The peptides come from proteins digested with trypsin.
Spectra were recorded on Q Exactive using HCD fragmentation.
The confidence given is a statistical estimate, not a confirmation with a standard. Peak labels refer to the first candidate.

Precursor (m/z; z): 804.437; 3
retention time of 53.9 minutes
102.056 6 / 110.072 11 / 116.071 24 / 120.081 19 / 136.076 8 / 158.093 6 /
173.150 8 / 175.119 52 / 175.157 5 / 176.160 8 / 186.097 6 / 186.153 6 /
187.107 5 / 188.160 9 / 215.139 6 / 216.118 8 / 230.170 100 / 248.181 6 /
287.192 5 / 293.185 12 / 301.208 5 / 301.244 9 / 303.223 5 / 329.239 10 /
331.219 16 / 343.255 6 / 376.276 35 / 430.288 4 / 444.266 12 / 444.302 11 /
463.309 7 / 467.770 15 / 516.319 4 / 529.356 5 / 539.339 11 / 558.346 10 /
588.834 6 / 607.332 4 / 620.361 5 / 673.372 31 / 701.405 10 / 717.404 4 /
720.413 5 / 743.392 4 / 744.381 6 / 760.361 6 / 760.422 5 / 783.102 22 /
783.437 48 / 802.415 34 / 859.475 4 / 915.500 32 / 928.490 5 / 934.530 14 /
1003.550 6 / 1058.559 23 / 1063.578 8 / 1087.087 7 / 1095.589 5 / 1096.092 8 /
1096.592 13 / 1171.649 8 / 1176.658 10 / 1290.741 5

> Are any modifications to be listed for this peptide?
Yes, specifically a TMT 6/10/11-plex tag on the N-terminus, methylation on E7, oxidation on M12 and a TMT 6/10/11-plex tag on K13.

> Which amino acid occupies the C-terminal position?
R (arginine).

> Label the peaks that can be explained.
y1 +R 175.119; b1 +[TMT6plex]-T 331.219; b2 +L 444.302; b3 +N 558.346; b4 +D 673.372; b5 +E 802.415; b6 +L 915.500; b7 +E[Methyl] 1058.559; b8 +I 1171.649; y1-NH3 158.093; y6-CH4SO 934.530; y7-CH4SO 1063.578; y8-CH4SO 1176.658; a1 303.223; parent-CH4SO³⁺ 783.102; internal-K[TMT6plex]FD 620.361; immonium E 102.056; immonium F 120.081; intact tag 230.170; parent-CH4SO³⁺ M+1 783.437

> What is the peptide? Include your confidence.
{"[TMT6plex]-TLNDELE[Methyl]IIEGM[Oxidation]K[TMT6plex]FDR": 0.90}

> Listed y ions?
y1.